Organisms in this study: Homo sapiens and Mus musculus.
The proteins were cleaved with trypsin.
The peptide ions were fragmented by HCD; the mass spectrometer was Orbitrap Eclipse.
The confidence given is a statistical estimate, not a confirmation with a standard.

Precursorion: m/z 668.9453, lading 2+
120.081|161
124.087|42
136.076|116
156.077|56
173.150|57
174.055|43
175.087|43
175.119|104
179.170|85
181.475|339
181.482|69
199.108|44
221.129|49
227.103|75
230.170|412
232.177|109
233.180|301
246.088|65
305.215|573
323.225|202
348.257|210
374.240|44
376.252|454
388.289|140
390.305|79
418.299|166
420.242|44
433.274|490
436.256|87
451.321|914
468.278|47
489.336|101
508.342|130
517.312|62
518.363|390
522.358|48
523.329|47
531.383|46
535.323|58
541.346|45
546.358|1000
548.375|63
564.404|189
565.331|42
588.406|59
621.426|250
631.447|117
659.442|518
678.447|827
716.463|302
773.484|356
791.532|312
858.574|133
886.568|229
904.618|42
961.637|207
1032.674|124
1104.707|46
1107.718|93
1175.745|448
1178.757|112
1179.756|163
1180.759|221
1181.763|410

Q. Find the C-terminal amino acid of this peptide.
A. Residue: lysine (K).

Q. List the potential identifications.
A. (+304.21)-AGLIGGIK(+304.21)
Estimated probability: 0.99
Could also be: none close

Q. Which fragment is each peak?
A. 546.358 -> b3 | 451.321 -> y1 | 678.447 -> y4 | 305.215 -> intact tag | 659.442 -> b4 | 433.274 -> b2 | 376.252 -> b1 | 518.363 -> a3 | 773.484 -> b6 | 791.532 -> y5 | 716.463 -> b5 | 621.426 -> y3 | 886.568 -> b7 | 348.257 -> a1 | 961.637 -> y7 | 564.404 -> y2 | 858.574 -> a7 | 631.447 -> a4 | 904.618 -> y6

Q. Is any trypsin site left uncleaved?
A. No missed cleavages.

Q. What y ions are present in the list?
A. y1, y2, y3, y4, y5, y6 and y7.

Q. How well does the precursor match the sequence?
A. The expected m/z is 668.9440, making the error +1.9 ppm.